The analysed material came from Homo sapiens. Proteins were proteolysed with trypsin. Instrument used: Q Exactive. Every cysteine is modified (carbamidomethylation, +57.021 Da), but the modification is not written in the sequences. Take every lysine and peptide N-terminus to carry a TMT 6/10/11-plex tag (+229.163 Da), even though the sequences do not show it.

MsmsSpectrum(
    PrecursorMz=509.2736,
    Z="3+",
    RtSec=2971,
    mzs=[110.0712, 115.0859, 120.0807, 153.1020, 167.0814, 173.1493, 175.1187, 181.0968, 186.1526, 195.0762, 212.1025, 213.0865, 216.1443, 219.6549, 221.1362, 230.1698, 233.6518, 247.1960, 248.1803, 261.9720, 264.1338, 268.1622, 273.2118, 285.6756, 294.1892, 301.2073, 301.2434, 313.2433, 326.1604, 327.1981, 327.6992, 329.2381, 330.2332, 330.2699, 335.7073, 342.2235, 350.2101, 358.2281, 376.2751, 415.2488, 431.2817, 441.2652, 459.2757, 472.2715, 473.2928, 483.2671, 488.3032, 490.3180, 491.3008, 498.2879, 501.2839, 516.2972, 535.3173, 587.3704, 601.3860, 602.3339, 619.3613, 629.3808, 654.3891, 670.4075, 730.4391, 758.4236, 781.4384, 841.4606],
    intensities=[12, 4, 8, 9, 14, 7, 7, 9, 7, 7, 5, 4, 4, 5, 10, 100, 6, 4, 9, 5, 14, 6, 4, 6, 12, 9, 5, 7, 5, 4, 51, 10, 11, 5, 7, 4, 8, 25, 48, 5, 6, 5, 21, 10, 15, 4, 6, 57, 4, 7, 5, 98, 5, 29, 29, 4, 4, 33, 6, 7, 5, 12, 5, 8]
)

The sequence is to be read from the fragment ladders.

For precursor m/z 509.2736 and charge 3+: neutral mass 1524.799 Da.

The y ions, taken from the C-terminus, build up from water plus a proton (19.018):
y1 376.2751: +357.2573 = K(+229.16)
y2 490.3180: +114.0429 = N
y3 587.3704: +97.0524 = P
Last y ion to MH+: 938.44 = an open gap

Beginning at a proton (1.007), read the b ions from the N-terminus:
b1 358.2281: +357.2208 = Q with the terminal +229.16
b2 459.2757: +101.0476 = T
b3 516.2972: +57.0215 = G
b4 629.3808: +113.0836 = L/I
b5 758.4236: +129.0428 = E

Across the two ladders, b 758.4236 to the complement of y 587.3704: 181.02 = T(+79.97)

The matched peptide reads QTGIET[Phospho]PNK and has a calculated mass of 1524.795 Da. Note that the steps do not separate L from I.

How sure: confident
Fragment matches: {"230.1698": "cleaved tag", "516.2972": "b3", "490.3180": "y2", "376.2751": "y1", "629.3808": "b4", "587.3704": "y3", "601.3860": "a4", "358.2281": "b1", "459.2757": "b2", "473.2928": "y2-NH3", "294.1892": "y3++", "758.4236": "b5", "330.2332": "a1", "841.4606": "b6-H3PO4", "498.2879": "b3-H2O", "335.7073": "y4-H3PO4++", "670.4075": "y4-H3PO4", "488.3032": "a3", "285.6756": "y3-NH3++", "431.2817": "a2", "441.2652": "b2-H2O", "212.1025": "int PN"}